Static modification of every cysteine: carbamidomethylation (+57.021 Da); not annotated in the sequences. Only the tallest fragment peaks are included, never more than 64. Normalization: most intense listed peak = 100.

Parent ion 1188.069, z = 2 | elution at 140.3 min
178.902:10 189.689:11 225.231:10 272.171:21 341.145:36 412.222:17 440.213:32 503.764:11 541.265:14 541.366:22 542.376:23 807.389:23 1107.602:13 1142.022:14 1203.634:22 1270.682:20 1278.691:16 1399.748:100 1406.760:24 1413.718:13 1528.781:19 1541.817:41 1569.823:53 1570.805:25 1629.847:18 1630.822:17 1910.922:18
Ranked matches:
1. MDEQELTEPVWCPYLLVPR (high)
PTMs: only the fixed ones
Molecular formula: C107H163N25O32S2
Calculated mass: 2374.1337 Da
Matched intensity: 28%
Bond coverage: 5 of 18
Source protein: WD repeat-containing protein 11 (WDR11, Q9BZH6)
Protein's organism: Homo sapiens
Measured neutral mass: 2374.123 Da
Peak identities: y2 at 272.17, y9 at 1203.63, y11 at 1399.75, y12 at 1528.78, y13 at 1629.85

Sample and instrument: The material is from Homo sapiens. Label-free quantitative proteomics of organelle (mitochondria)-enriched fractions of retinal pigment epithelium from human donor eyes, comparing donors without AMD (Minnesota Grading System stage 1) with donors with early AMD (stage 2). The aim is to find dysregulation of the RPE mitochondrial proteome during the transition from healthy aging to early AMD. Recorded for this sample: material: retinal pigment epithelium, organelle-enriched fraction; clinical group: no AMD (Minnesota Grading System stage 1). Digestion protease: trypsin. Mass spectrometer used: Orbitrap Fusion Lumos.